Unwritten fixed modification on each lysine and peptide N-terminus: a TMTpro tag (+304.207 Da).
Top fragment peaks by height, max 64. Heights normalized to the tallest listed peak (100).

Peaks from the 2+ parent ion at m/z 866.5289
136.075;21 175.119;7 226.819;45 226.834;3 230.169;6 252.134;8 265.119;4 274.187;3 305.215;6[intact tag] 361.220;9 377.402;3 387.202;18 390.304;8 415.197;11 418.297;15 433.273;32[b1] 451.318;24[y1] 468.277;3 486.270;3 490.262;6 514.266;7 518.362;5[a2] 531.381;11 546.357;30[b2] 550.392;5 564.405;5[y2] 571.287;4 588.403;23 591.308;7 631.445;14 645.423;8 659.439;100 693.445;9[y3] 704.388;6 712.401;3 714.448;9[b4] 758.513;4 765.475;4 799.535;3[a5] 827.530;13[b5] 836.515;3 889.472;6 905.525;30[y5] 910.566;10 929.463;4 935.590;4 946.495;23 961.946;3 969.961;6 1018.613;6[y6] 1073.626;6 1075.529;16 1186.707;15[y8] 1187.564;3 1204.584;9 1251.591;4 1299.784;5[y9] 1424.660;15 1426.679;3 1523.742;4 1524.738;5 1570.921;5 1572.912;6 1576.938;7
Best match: QLPALPDELK - 0.99
Modified residues: only the fixed ones | Calculated monoisotopic mass: 1731.0428 Da | Precursor error: +0.3 ppm | Cleavages seen: 7 of 9 | Residues whose order the peaks leave open: P3-A4, P6-D7

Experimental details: Proteins were subjected to digestion with trypsin. The experiment used Orbitrap Fusion Lumos as its mass spectrometer.